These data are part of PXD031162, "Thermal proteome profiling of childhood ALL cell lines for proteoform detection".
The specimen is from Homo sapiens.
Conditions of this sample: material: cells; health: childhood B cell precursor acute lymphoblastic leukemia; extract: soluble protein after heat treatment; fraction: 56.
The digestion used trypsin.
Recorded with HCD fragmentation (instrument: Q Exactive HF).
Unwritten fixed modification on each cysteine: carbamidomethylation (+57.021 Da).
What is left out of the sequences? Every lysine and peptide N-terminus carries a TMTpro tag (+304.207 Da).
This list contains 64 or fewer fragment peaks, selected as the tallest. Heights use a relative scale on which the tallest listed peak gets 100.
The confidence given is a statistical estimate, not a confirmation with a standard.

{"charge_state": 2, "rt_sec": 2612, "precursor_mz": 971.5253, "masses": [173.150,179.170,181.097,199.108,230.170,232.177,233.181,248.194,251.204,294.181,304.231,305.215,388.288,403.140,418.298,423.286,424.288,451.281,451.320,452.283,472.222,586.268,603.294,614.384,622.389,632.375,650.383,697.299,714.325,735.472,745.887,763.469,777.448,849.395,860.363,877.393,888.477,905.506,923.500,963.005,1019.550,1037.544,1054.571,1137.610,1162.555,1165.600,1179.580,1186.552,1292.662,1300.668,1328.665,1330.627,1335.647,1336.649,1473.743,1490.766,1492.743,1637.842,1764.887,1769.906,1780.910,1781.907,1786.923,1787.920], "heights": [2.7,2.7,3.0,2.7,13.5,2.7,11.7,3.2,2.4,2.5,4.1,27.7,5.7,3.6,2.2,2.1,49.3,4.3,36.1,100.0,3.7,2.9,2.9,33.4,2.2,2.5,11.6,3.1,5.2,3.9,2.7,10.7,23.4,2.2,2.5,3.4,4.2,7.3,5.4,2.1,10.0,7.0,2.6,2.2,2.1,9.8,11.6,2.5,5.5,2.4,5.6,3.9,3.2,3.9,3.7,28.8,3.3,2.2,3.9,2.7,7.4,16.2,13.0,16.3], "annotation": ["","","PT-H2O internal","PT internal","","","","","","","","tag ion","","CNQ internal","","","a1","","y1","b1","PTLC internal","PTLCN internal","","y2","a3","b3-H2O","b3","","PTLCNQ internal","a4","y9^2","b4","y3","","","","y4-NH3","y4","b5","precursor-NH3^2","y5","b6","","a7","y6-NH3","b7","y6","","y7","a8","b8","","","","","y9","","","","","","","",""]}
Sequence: FPTLCNQYYK
Probability: 0.99
PTMs: only the fixed ones
Elemental formula: C78[13C]14H138N16[15N]4O23S
Precursor mass error: +2.3 ppm
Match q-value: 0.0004
Measured neutral mass: 1941.036 Da
Residues the ladder does not order: P2-T3